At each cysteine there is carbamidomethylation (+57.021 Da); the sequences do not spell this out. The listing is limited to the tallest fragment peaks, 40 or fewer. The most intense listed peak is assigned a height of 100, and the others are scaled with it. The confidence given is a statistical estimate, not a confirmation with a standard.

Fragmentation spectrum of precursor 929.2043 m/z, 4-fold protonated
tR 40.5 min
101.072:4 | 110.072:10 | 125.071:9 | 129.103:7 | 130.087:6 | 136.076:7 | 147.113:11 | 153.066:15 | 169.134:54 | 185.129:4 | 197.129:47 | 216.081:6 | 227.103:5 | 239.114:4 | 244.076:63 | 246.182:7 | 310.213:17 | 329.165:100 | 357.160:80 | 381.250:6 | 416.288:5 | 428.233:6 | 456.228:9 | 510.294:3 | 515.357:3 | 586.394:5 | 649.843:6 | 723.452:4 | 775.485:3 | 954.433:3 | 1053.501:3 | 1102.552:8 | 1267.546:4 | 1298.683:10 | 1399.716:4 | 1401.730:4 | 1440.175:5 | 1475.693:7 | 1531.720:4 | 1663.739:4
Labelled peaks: a3 (329.17), b3 (357.16), b2 (244.08), internal VP-CO (169.13), internal VP (197.13), internal LVP (310.21), y1 (147.11), H immonium (110.07), y12 (1298.68), b4 (456.23), y1-H2O (129.10), y2 (246.18), Y immonium (136.08), a4 (428.23), a2 (216.08), y12++ (649.84), internal PVLA (381.25), y1-NH3 (130.09), internal PE (227.10), y4 (416.29), y6 (586.39), y7 (723.45), internal LA (185.13), y13 (1399.72), y28++ (1531.72), internal PVLAE (510.29), y5 (515.36)
Call: [Delta:H(2)C(2)]-CGLVPVLAENYETRPGSACVDTPEEGYHAVAVVK, 0.40
Observed mass: 3712.788 Da

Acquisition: Species sampled: Equus caballus. Proteins were proteolysed with trypsin. Analysis was carried out on Q Exactive.